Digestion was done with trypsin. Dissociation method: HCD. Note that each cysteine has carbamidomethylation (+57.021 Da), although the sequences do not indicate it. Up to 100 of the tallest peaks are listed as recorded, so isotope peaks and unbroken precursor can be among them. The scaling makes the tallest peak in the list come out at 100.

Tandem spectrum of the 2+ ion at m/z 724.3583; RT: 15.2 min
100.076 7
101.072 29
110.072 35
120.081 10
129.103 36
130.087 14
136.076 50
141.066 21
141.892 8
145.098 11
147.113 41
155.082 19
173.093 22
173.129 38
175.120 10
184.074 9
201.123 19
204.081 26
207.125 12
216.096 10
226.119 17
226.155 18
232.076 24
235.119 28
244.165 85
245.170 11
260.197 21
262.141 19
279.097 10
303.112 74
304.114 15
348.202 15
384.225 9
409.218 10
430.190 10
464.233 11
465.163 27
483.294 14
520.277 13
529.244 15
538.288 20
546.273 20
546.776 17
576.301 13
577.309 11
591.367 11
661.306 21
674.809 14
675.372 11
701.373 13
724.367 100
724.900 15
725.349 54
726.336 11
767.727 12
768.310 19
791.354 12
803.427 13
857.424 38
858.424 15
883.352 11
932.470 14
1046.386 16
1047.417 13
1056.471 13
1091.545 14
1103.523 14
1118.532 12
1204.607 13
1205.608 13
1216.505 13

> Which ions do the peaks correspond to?
101.072 imm. Q; 129.103 y1-H2O+; 130.087 y1-NH3+; 145.098 a2+; 147.113 y1+; 155.082 b2-H2O+; 173.093 b2+; 226.119 b3-H2O+; 262.141 y2+; 576.301 y5+; 675.372 y6+; 803.427 y7+; 932.470 y8+; 1056.471 b11-NH3+; 1103.523 y10+

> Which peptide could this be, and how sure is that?
ATATGNEQVNSIDK (prob. 0.99)

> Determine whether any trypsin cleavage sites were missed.
Zero.